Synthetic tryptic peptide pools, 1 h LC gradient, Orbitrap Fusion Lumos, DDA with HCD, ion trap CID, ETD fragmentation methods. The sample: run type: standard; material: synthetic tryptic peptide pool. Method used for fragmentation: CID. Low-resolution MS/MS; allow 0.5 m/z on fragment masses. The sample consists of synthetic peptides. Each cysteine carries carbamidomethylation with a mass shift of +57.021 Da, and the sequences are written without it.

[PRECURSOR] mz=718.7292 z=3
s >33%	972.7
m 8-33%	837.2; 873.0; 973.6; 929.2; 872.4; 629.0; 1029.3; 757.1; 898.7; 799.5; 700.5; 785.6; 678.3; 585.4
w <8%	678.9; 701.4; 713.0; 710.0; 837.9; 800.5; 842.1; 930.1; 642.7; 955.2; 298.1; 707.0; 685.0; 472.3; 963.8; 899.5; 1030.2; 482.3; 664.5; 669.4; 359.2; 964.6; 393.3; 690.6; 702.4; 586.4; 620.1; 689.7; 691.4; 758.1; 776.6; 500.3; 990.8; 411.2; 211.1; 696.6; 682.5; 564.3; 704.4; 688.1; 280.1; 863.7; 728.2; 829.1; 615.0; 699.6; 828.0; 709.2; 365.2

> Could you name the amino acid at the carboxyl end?
R, that is, arginine.

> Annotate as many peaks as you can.
| m/z | ion |
|---|---|
| 359.2 | y3 |
| 472.3 | y4 |
| 585.4 | y5 |
| 700.5 | y6 |
| 799.5 | y7 |
| 685.0 | y12(2+) |
| 757.1 | y14(2+) |
| 837.2 | y15(2+) |
| 872.4 | y16(2+) |
| 929.2 | y17(2+) |
| 972.7 | y18(2+) |
| 1029.3 | y19(2+) |
| 298.1 | b3 |
| 411.2 | b4 |
| 482.3 | b5 |
| 629.0 | b12(2+) |
| 678.3 | b13(2+) |
| 785.6 | b15(2+) |
| 842.1 | b16(2+) |
| 955.2 | b18(2+) |
| 393.3 | b4-H2O |
| 669.4 | b13-H2O(2+) |
| 898.7 | y8 or b17(2+) |
| 586.4 | y5 iso1 |
| 800.5 | y7 iso1 |

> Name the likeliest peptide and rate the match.
PLSLACSGGRQEVVDLLLAR
Estimated confidence: 99%

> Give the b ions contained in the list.
b3, b4, b5, b12, b13, b15, b16 and b18.

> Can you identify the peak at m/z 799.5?
The ion observed at m/z 799.5 is y7. It represents the last 7 residues (VDLLLAR), charge 1+.